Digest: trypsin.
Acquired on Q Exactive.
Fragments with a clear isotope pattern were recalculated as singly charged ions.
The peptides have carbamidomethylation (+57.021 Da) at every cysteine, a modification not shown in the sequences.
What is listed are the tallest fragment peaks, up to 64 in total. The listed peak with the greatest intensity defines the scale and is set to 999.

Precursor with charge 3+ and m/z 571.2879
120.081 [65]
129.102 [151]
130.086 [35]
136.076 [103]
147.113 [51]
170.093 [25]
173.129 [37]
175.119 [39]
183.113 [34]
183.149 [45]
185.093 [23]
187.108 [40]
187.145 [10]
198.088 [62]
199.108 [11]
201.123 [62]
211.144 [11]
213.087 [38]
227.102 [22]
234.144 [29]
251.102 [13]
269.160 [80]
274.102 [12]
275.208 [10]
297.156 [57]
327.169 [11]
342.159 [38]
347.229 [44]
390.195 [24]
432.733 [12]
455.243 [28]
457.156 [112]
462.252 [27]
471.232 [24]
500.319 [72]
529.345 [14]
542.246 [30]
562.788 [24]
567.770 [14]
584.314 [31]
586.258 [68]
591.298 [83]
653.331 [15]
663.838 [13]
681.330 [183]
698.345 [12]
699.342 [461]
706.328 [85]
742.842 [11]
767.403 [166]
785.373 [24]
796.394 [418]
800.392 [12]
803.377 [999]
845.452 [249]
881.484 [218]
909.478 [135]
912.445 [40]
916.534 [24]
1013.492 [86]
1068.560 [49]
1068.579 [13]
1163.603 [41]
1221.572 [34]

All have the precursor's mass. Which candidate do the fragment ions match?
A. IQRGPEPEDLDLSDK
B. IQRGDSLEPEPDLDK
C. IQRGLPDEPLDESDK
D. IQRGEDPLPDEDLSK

Best fit: D

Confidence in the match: 0.99
Assigned peaks: 129.102 = y1-H2O; 130.086 = y1-NH3; 147.113 = y1; 173.129 = internal LS-CO; 183.113 = internal LS-H2O; 183.149 = internal PL-CO; 185.093 = internal DP-CO; 201.123 = internal LS; 211.144 = internal PL; 213.087 = internal DP; 234.144 = y2; 347.229 = y3; 455.243 = b8(2+); 457.156 = internal PDED; 462.252 = y4; 471.232 = internal QRGE; 584.314 = b5; 591.298 = y5; 681.330 = b6-H2O; 699.342 = b6; 706.328 = y6; 785.373 = y7-H2O; 796.394 = b7; 803.377 = y7; 881.484 = a8; 909.478 = b8